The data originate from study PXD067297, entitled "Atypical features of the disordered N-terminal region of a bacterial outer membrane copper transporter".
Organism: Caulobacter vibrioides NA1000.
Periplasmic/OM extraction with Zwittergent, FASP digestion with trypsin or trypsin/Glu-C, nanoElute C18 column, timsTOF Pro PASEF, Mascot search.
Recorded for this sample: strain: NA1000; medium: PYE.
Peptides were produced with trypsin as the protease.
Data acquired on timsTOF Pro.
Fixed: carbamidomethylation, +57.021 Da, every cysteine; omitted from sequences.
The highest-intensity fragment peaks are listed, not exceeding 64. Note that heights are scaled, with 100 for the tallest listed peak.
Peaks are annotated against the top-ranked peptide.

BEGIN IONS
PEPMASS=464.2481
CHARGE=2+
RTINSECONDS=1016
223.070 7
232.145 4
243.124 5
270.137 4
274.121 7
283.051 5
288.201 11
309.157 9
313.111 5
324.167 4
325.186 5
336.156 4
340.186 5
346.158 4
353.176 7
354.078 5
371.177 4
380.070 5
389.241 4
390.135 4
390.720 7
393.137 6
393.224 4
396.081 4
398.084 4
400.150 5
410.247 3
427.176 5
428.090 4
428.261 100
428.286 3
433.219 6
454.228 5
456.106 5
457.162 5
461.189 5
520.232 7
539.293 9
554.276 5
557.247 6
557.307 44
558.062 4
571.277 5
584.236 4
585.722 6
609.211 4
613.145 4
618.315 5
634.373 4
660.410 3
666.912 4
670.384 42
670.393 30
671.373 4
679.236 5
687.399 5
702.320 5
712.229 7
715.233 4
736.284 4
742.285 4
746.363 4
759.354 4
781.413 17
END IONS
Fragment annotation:
- y4, 428.261
- y5, 557.307
- y6, 670.393
- y7-NH3, 781.413
- y5-H2O, 539.293
- b3-H2O, 353.176
- y7-H2O++, 390.720
- int(LEP), 340.186
Rank 1: EQLEPVGR
Conf.: fairly high, 90%
Other contenders: none
Mods: none
Calculated monoisotopic mass: 926.4821 Da
Precursor error: -0.5 ppm
Bond coverage: 3 of 7
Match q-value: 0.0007
Protein match: Tetratricopeptide repeat family protein (CCNA_01479, A0A0H3C7F9)
Residues: 232-239
Species: Caulobacter vibrioides
Stretches of unproven order: E1-Q2, P5-R8